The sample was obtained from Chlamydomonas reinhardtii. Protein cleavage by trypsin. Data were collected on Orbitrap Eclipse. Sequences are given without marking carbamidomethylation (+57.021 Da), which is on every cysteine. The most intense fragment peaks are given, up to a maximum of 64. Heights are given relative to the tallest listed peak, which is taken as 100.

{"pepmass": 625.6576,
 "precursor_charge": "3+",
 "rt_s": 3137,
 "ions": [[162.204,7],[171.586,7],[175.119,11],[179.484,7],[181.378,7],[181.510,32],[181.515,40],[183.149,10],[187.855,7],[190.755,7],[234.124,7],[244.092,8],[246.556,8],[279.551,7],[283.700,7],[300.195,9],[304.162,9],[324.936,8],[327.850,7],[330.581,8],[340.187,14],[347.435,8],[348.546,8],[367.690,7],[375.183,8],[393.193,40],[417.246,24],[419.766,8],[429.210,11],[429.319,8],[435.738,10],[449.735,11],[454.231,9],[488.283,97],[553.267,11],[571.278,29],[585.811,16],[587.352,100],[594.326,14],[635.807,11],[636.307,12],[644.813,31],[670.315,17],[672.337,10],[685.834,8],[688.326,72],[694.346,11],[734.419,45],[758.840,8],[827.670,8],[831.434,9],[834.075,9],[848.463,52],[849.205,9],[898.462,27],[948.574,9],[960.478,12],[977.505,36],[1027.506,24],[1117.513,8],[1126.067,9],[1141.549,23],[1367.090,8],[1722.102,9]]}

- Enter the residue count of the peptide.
  It contains 18 residues.

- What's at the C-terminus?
  It is arginine (R).

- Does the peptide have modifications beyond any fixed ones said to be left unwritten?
  No, none to report.

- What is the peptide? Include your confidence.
  * GTTDKGGAPIENFVALER: confident

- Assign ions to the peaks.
  175.119 y1; 244.092 internal EN; 304.162 y2; 340.187 internal PIE; 393.193 b9²⁺; 417.246 y3; 449.735 b10²⁺; 454.231 internal PIEN; 488.283 y4; 571.278 b12²⁺; 585.811 y10-NH3²⁺; 587.352 y5; 594.326 y10²⁺; 635.807 b13-H2O²⁺; 636.307 b13-H2O²⁺ iso1; 644.813 b13²⁺; 670.315 b8-H2O; 685.834 b14-NH3²⁺; 688.326 b8; 694.346 b14²⁺; 734.419 y6; 831.434 y7-NH3; 848.463 y7; 898.462 b10; 960.478 y8-NH3; 977.505 y8; 1027.506 b11; 1141.549 b12

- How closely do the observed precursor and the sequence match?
  theoretical_mz=625.6584; error=-1.3 ppm.

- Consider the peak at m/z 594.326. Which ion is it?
  m/z 594.326: y10²⁺, the last 10 residues (PIENFVALER), charge 2+.

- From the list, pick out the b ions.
  b8, b9, b10, b11, b12, b13 and b14.